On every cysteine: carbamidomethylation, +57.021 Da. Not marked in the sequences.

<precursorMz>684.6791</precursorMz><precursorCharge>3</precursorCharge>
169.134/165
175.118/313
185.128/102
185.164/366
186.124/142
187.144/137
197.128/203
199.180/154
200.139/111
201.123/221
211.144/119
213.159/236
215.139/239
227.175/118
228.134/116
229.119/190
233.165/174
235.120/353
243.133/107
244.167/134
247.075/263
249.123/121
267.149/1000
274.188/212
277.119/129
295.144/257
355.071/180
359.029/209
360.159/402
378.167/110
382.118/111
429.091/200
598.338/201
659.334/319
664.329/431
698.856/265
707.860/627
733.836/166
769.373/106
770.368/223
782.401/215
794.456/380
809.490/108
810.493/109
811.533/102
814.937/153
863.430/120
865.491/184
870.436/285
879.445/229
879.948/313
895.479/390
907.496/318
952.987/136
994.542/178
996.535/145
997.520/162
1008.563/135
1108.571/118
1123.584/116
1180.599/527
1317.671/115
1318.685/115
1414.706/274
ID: FFETLPHGEEAPVIFYR, probability 0.99
Chemical formula: C99H138N22O26
Monoisotopic mass: 2051.0153 Da
Precursor error: +0.1 ppm
Explained intensity: 61%
Cleavages seen: 13 of 16
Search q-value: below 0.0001
Organism: Aquifex aeolicus
Measured neutral mass: 2051.015 Da
Residues whose order the peaks leave open: T4-L5, P12-V13, F15-Y16
Annotation: internal PV-CO (169.13), y1+ (175.12), internal VI-CO (185.16), internal TL-CO (187.14), internal PV (197.13), internal LP (211.14), internal VI (213.16), internal TL (215.14), internal PH (235.12), y3++ (243.13), internal FE-CO (249.12), a2+ (267.15), internal FE (277.12), b2+ (295.14), internal FET-H2O (360.16), internal FET (378.17), y4+ (598.34), y11++ (659.33), y12-H2O++ (698.86), y12++ (707.86), y6+ (794.46), y14++ (814.94), y7+ (865.49), y15-H2O++ (870.44), y15++ (879.45), y15++ M+1 (879.95), y16++ (952.99), y8+ (994.54), y9+ (1123.58), y10+ (1180.60), y11+ (1317.67), y11+ M+1 (1318.69), y12+ (1414.71)

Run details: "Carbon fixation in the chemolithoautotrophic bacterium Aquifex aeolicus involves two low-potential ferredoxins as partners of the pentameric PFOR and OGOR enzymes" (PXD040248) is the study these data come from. The sample was sourced from Aquifex aeolicus. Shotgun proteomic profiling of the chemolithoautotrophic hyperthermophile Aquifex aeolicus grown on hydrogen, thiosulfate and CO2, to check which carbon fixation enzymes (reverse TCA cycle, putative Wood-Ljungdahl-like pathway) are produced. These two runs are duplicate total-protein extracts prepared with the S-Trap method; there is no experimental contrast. The sample: strain: VF5; material: cells; medium: SME mineral medium with thiosulfate under H2/CO2; time: late exponential phase; extract: total protein extract (5% SDS), S-Trap digestion. The proteins underwent trypsin digestion. Mass spectrometer: Q Exactive. Fragmentation method: HCD.